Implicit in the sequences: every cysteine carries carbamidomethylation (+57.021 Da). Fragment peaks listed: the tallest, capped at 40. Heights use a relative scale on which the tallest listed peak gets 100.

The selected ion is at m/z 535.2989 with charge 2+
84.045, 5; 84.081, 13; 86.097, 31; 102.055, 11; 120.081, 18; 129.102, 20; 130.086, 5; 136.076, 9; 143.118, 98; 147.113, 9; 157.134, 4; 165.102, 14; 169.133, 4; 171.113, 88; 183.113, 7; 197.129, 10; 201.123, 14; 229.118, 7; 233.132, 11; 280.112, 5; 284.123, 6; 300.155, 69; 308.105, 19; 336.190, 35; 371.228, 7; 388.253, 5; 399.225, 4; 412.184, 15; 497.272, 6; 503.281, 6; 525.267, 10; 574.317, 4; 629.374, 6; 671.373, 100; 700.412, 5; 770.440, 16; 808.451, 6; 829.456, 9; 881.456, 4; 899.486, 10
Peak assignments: y1 +K 147.113 | y3 +QL 388.253 | y4 +D 503.281 | y5 +A 574.317 | y6 +P 671.373 | y6++ 336.190 | y7 +V 770.440 | y8 +E 899.486 | b2 +GI 171.113 | b3 +E 300.155 | b4 +V 399.225 | y1-H2O 129.102 | y1-NH3 130.086 | y3-NH3 371.228 | a2 143.118 | int(VP-CO) 169.133 | int(VP) 197.129 | int(EV-CO) 201.123 | int(EV) 229.118 | int(PAD) 284.123 | int(PADQ) 412.184 | int(PADQL) 525.267 | E-H2O immonium 84.045 | K-NH3 immonium 84.081 | L/I immonium 86.097 | E immonium 102.055
Candidate: GIEVPADQLK [0.99]
Mods: none; Formula: C47H80N12O16; Intensity explained: 83%; Bond coverage: 7 of 9; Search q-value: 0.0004; Protein match: non-specific serine/threonine protein kinase (PSYICH_LOCUS4557, A0A9P0CR31); Measured neutral mass: 1068.583 Da; Stretches of unproven order: G1-I2, Q8-L9

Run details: This sample is of Psylliodes chrysocephalus origin. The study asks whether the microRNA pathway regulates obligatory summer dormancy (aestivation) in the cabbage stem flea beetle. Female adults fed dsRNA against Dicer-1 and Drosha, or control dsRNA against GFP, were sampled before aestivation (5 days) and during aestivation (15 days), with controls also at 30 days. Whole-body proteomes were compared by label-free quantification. Recorded for this sample: material: whole body, adult females (pool of 4). Peptides were generated by digestion with trypsin. Measured on Q Exactive (HCD).